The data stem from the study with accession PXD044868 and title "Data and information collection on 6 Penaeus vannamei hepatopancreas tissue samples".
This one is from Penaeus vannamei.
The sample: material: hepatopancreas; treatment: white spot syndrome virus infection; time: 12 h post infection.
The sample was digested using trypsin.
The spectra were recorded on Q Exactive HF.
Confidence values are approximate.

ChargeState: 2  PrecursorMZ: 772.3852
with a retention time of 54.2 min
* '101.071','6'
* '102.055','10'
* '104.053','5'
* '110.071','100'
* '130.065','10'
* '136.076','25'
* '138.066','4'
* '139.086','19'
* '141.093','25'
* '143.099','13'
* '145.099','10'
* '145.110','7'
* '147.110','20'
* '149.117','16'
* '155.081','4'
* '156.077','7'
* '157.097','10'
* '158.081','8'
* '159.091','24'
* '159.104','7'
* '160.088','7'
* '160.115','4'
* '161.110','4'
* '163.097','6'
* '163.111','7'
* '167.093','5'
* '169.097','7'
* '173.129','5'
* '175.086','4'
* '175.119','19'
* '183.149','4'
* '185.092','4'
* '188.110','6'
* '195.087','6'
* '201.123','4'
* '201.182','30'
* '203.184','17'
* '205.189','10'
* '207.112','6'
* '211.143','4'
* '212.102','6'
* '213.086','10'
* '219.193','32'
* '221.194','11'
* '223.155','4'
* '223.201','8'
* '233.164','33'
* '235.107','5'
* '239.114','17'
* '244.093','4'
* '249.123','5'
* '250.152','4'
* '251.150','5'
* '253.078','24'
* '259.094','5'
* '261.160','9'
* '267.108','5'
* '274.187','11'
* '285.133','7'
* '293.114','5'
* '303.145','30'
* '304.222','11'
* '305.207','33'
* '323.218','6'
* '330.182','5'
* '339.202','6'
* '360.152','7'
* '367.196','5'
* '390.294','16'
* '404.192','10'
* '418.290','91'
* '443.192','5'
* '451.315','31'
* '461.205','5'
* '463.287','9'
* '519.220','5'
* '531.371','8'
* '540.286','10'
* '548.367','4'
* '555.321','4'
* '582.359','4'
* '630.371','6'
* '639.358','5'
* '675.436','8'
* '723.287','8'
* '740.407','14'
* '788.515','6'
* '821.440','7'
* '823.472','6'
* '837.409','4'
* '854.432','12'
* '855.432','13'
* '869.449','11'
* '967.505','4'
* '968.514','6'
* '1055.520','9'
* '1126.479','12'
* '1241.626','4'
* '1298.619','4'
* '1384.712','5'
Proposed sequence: (+304.21)-IPDFTFDTHF [98%]
Modified residues: an iTRAQ 8-plex tag on the N-terminus
Molecular formula: C67[13C]7H102N15[15N]O20
Calculated mass: 1542.7661 Da
Error: -6.7 ppm
Bond coverage: 5 of 9
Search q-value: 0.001
From protein: Apple domain-containing protein (C7M84_019268, A0A423SF89)
Position in protein: 275-284
Precursor neutral mass: 1542.756 Da
Marked peaks:
110.07 immonium H
285.13 y2-H2O+
303.15 y2+
360.15 internal-PDF
390.29 a1+
404.19 y3+
418.29 b1+
519.22 y4+
630.37 b3+
1126.48 y9+
1241.63 b8+